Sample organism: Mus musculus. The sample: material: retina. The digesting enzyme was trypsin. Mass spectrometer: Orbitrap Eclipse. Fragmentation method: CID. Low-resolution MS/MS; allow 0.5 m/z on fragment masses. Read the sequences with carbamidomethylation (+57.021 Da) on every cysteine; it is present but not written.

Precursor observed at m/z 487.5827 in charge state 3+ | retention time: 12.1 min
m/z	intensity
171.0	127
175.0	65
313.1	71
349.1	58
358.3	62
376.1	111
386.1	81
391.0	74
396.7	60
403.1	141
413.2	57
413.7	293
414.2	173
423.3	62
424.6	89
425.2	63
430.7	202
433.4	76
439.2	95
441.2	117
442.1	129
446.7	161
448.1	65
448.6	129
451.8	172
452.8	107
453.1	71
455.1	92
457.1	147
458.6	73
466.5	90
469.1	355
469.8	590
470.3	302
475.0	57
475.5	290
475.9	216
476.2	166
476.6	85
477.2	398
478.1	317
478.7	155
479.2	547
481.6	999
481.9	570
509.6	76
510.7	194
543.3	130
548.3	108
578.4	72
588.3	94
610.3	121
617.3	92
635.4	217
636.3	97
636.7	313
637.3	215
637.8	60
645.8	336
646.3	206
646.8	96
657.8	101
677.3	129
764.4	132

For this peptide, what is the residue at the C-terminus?
It is lysine (K).

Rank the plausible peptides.
1. AVAAQQQESATTQK - 0.99

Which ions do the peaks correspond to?
171.0 = b2, 313.1 = b4, 358.3 = y3-H2O, 376.1 = y3, 413.7 = b8²⁺, 423.3 = b5-H2O, 441.2 = b5, 446.7 = y8²⁺, 457.1 = b9²⁺, 477.2 = y4, 481.6 = prec-H2O³⁺, 510.7 = y9²⁺, 543.3 = b11²⁺, 548.3 = y5, 610.3 = y11²⁺, 617.3 = y6-H2O, 635.4 = y6, 636.3 = y6 isotope, 645.8 = y12²⁺, 657.8 = b13²⁺, 764.4 = y7

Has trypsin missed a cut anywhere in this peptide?
None were missed.

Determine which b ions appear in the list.
b2, b4, b5, b8, b9, b11 and b13.

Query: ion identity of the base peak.
Peak at m/z 481.6, assigned prec-H2O³⁺: the whole peptide after loss of water.

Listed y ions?
y3, y4, y5, y6, y7, y8, y9, y11 and y12.